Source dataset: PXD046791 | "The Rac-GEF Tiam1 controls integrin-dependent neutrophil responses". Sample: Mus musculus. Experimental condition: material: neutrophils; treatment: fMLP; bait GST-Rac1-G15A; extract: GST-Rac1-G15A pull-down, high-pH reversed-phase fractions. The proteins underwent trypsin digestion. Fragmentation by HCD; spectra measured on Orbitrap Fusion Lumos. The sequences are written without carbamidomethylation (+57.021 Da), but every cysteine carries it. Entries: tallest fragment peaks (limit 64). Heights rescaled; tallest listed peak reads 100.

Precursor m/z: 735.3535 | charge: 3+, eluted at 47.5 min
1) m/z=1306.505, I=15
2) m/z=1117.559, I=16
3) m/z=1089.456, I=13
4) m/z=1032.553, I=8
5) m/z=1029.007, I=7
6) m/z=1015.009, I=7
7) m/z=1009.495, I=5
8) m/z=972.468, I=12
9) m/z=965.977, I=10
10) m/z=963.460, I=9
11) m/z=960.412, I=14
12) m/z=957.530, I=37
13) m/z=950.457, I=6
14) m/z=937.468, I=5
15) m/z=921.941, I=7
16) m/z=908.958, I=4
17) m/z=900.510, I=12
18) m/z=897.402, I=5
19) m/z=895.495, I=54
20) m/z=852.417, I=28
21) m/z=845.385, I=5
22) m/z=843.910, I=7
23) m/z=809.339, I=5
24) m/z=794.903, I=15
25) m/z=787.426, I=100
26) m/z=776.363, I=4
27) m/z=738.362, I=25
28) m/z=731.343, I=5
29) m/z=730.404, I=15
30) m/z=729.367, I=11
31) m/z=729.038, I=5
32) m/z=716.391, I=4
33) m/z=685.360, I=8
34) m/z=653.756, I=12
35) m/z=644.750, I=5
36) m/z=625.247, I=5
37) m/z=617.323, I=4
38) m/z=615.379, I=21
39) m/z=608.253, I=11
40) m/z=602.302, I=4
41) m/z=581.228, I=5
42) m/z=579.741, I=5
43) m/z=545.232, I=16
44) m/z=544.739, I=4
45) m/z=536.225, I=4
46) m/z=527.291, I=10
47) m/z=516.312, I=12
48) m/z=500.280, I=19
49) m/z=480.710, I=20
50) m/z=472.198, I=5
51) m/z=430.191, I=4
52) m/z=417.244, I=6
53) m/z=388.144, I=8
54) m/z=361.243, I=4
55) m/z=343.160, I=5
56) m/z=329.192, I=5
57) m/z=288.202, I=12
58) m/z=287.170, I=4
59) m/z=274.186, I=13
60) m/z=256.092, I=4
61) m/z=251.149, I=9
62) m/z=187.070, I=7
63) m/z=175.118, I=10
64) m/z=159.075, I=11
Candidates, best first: {"DASGGIDLGEEQHPLGTPTPGR": "99%"}
Modifications: none; Matched intensity: 31%; Bond coverage: 13 of 21; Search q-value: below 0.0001; Protein: Bromodomain adjacent to zinc finger domain protein 2B (Baz2b, A2AUY4); Species: Mus musculus; Neutral mass: 2203.039 Da; Stretches of unproven order: D1-A2, G9-Q12, P14-L15, G16-T17, P18-T19, P20-G21
Marked peaks:
1) m/z=1306.505, I=15 [unknown]
2) m/z=1117.559, I=16 [unknown]
3) m/z=1089.456, I=13 [unknown]
4) m/z=1032.553, I=8 [y10]
5) m/z=1029.007, I=7 [unknown]
6) m/z=1015.009, I=7 [unknown]
7) m/z=1009.495, I=5 [y20++]
8) m/z=972.468, I=12 [unknown]
9) m/z=965.977, I=10 [y19++]
10) m/z=963.460, I=9 [unknown]
11) m/z=960.412, I=14 [unknown]
12) m/z=957.530, I=37 [unknown]
13) m/z=950.457, I=6 [unknown]
14) m/z=937.468, I=5 [y18++]
15) m/z=921.941, I=7 [unknown]
16) m/z=908.958, I=4 [y17++]
17) m/z=900.510, I=12 [unknown]
18) m/z=897.402, I=5 [unknown]
19) m/z=895.495, I=54 [y9]
20) m/z=852.417, I=28 [y16++]
21) m/z=845.385, I=5 [unknown]
22) m/z=843.910, I=7 [y16-NH3++]
23) m/z=809.339, I=5 [unknown]
24) m/z=794.903, I=15 [y15++]
25) m/z=787.426, I=100 [unknown]
26) m/z=776.363, I=4 [unknown]
27) m/z=738.362, I=25 [y14++]
28) m/z=731.343, I=5 [unknown]
29) m/z=730.404, I=15 [unknown]
30) m/z=729.367, I=11 [unknown]
31) m/z=729.038, I=5 [unknown]
32) m/z=716.391, I=4 [unknown]
33) m/z=685.360, I=8 [y7]
34) m/z=653.756, I=12 [unknown]
35) m/z=644.750, I=5 [unknown]
36) m/z=625.247, I=5 [unknown]
37) m/z=617.323, I=4 [unknown]
38) m/z=615.379, I=21 [unknown]
39) m/z=608.253, I=11 [unknown]
40) m/z=602.302, I=4 [unknown]
41) m/z=581.228, I=5 [unknown]
42) m/z=579.741, I=5 [unknown]
43) m/z=545.232, I=16 [unknown]
44) m/z=544.739, I=4 [unknown]
45) m/z=536.225, I=4 [unknown]
46) m/z=527.291, I=10 [y5]
47) m/z=516.312, I=12 [unknown]
48) m/z=500.280, I=19 [unknown]
49) m/z=480.710, I=20 [unknown]
50) m/z=472.198, I=5 [unknown]
51) m/z=430.191, I=4 [unknown]
52) m/z=417.244, I=6 [unknown]
53) m/z=388.144, I=8 [b5]
54) m/z=361.243, I=4 [unknown]
55) m/z=343.160, I=5 [int(GGID)]
56) m/z=329.192, I=5 [y3]
57) m/z=288.202, I=12 [unknown]
58) m/z=287.170, I=4 [unknown]
59) m/z=274.186, I=13 [unknown]
60) m/z=256.092, I=4 [b3-H2O]
61) m/z=251.149, I=9 [unknown]
62) m/z=187.070, I=7 [b2]
63) m/z=175.118, I=10 [y1]
64) m/z=159.075, I=11 [a2]